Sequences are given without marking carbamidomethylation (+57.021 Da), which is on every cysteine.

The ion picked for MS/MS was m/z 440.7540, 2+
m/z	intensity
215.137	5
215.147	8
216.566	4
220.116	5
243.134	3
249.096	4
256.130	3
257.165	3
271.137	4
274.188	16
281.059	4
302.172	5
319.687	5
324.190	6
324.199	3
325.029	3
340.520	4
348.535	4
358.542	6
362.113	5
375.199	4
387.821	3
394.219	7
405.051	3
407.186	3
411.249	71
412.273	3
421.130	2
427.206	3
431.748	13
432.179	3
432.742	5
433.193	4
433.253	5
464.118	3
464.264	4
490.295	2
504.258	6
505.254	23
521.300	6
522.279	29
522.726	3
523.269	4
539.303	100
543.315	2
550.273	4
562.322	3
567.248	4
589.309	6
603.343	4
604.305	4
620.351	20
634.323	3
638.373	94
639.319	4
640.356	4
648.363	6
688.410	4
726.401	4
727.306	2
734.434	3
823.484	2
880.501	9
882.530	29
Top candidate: ELVQHVR [98%]
Modified residues: none
Molecular formula: C38H65N13O11
Share of listed intensity explained: 60%
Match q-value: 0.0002
Protein: Acetyl-coenzyme A synthetase (acsA, Q57B76)
Protein's organism: Brucella abortus
Measured neutral mass: 879.493 Da
Order not fixed by the main ion series: E1-L2, V6-R7
Fragment annotation:
mz,ion
539.303,y4
638.373,y5
411.249,y3
522.279,y4-NH3
274.188,y2
431.748,precursor-H2O(2+)
880.501,precursor
394.219,y3-NH3
324.190,b3-H2O
589.309,b5-H2O
215.137,a2
319.687,y5(2+)
464.264,int(VQHV)
257.165,y2-NH3
243.134,b2
734.434,y6-NH3

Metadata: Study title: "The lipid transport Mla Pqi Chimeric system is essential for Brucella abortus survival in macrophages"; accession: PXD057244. The sample was prepared from Brucella abortus. Sample conditions: material: cell lysate; extract: Strep-tag affinity pull-down of MpcA (MagStrep XT beads). Peptides were generated by digestion with trypsin. Acquired on timsTOF Pro.